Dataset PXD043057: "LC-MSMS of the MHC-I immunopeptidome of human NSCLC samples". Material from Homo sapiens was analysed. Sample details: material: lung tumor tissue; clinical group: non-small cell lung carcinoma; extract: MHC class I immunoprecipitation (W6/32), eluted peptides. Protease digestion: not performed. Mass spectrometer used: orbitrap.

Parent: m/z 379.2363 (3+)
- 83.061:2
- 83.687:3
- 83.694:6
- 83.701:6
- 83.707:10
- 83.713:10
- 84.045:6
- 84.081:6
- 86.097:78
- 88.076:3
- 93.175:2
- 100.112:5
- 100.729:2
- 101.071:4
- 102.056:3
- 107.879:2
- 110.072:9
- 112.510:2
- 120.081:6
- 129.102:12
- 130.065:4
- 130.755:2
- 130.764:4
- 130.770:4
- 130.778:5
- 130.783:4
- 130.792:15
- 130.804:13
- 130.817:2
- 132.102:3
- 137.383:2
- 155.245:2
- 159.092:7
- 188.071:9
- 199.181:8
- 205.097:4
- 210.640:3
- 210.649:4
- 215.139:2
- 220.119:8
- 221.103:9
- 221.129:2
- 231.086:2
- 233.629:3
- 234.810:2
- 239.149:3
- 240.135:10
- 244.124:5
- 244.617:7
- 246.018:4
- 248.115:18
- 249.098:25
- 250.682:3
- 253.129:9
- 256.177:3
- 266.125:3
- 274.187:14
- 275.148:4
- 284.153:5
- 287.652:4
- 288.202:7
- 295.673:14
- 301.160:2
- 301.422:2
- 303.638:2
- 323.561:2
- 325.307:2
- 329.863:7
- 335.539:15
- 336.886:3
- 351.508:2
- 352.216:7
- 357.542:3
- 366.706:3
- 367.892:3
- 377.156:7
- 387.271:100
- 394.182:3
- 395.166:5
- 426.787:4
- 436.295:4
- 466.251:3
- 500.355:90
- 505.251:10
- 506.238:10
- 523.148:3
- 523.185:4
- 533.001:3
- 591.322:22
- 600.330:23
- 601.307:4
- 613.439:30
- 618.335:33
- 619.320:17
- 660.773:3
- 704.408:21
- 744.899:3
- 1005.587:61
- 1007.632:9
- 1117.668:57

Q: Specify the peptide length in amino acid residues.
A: Peptide length = 9 residues.

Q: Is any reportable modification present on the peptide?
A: The answer is no.

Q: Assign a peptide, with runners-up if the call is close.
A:
#1 QHEKLIVRI: confident

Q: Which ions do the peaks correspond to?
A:
84.05,Imm-E-H2O
84.08,Imm-K-NH3
86.10,Imm-L/I
101.07,a1+
102.06,Imm-E
110.07,Imm-H
132.10,y1+
248.12,b2-H2O+
249.10,b2-NH3+
250.68,y4++
253.13,b4-H2O++
256.18,int. VR
266.13,b2+
288.20,y2+
366.71,b6-NH3++
377.16,b3-H2O+
387.27,y3+
395.17,b3+
426.79,y7-H2O++
500.36,y4+
505.25,b4-H2O+
506.24,b4-NH3+
613.44,y5+
618.34,b5-H2O+
619.32,b5-NH3+
1007.63,y8+

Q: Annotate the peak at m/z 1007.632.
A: The signal at m/z 1007.632 corresponds to y8+, namely the last 8 residues (HEKLIVRI), charge 1+.

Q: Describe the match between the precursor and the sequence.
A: The theoretical m/z is 379.2364, which gives an error of -0.2 ppm.